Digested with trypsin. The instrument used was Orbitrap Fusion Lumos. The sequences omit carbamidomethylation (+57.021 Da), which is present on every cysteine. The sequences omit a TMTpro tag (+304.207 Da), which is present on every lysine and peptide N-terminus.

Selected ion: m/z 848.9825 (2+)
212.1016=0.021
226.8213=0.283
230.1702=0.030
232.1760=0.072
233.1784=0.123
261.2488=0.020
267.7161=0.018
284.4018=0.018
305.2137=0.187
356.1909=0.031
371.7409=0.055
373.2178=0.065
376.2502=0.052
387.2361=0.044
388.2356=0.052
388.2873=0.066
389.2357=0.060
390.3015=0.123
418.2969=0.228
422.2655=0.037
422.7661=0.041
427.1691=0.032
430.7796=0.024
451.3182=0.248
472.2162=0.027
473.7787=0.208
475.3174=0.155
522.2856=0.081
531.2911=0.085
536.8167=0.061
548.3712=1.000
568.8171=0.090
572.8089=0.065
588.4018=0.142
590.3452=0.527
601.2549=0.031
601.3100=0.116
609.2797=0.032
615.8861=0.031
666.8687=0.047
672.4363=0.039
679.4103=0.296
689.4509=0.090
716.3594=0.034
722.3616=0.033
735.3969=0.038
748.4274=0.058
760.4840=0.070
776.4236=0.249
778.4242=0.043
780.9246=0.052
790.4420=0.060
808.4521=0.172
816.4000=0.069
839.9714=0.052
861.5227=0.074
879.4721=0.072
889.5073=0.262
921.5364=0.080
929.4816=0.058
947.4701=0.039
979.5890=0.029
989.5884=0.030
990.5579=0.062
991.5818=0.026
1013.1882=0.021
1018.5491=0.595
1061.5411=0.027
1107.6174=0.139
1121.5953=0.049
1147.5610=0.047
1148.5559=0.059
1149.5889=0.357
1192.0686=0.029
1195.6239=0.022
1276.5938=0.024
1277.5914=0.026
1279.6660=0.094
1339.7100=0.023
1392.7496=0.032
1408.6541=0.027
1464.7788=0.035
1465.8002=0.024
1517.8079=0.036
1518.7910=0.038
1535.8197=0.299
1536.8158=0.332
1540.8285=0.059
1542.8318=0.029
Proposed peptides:
1. LGDWLEMPK (confident, 99%)
Elemental formula: C66[13C]14H127N13[15N]4O20S
Calculated monoisotopic mass: 1695.9515 Da
Cleavages seen: 8 of 8
Ion assignments:
305.2137: intact tag
390.3015: a1
418.2969: b1
451.3182: y1
472.2162: internal GDWL
475.3174: b2
548.3712: y2
590.3452: b3
679.4103: y3
748.4274: a4
776.4236: b4
790.4420: y4-H2O
808.4521: y4
839.9714: precursor-H2O++
889.5073: b5
921.5364: y5
990.5579: a6
1018.5491: b6
1107.6174: y6
1121.5953: a7
1149.5889: b7
1279.6660: y8
Probably mixed in: AVITATQM[Oxidation]MESMITNPMPTR (3+, m/z 848.43): y3 373.2178, b3 588.4018, y5 601.3100, b4 689.4509, b5 760.4840, y7 816.4000, y8 929.4816, b7 989.5884, y10 1147.5610, y11 1276.5938